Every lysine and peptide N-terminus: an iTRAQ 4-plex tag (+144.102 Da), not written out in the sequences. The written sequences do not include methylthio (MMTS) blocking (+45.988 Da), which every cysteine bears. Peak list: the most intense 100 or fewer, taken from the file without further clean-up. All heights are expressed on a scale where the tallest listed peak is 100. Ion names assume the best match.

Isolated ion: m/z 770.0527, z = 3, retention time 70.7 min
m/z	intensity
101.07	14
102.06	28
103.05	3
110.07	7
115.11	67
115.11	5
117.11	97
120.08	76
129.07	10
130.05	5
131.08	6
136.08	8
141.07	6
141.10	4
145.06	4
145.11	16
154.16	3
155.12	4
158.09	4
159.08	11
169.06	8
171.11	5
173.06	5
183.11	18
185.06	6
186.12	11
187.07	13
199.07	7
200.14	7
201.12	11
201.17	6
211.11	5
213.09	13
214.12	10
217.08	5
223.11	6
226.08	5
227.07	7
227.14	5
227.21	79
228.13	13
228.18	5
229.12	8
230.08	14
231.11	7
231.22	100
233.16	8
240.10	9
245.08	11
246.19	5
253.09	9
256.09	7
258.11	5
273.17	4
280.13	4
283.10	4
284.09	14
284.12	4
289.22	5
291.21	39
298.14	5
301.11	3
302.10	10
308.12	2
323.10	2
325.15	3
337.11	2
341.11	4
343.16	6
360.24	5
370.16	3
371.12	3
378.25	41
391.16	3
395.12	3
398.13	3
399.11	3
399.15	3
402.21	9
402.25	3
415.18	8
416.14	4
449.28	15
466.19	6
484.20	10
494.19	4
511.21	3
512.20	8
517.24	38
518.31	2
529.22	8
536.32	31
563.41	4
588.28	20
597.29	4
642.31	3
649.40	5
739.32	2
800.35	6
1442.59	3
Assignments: nothing assigned
Ranking: no peptide assigned
Observed mass: 2307.136 Da

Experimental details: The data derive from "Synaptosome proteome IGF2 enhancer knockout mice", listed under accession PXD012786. The sample was obtained from Mus musculus. Recorded for this sample: strain: 129S1 background; material: striatal synaptosomes; itraq channels: wild type and Igf2 enhancer knockout striatum pools. Proteins were digested with trypsin. What were the spectra measured on? Q Exactive.